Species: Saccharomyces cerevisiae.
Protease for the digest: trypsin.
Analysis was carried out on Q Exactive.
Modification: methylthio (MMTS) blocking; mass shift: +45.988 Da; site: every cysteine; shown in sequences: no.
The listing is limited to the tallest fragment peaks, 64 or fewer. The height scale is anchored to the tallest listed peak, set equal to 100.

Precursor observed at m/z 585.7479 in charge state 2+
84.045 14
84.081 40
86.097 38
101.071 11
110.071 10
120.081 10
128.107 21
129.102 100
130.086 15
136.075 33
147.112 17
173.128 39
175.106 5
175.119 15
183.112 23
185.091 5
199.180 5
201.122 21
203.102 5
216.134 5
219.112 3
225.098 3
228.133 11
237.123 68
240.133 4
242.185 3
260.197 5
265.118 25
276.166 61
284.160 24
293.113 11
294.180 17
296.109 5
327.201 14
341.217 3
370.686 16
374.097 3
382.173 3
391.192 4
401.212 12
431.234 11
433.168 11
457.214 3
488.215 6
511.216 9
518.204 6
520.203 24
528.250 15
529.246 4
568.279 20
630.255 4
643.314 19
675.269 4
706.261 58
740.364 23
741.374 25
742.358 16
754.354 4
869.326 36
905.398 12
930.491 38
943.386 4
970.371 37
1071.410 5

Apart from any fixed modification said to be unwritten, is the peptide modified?
None.

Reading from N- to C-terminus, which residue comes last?
Lysine (K).

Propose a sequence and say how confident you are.
VTTYGESHCK
Confidence: confident, 99%

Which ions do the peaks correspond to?
y1: 147.11
y2: 296.11
y3: 433.17
y4: 520.20
y6: 706.26
y7: 869.33
y8: 970.37
y9: 1071.41
b2: 201.12
y1-H2O: 129.10
y1-NH3: 130.09
b2-H2O: 183.11
b3-H2O: 284.16
a2: 173.13
immonium E-H2O: 84.05
immonium K-NH3: 84.08
immonium H: 110.07
immonium Y: 136.08

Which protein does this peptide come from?
Chorismate synthase ARO2 (ARO2, P28777), residues 10 to 19.

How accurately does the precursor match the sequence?
By calculation the m/z is 585.7495, which means an error of -2.8 ppm.

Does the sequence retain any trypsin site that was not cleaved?
Zero.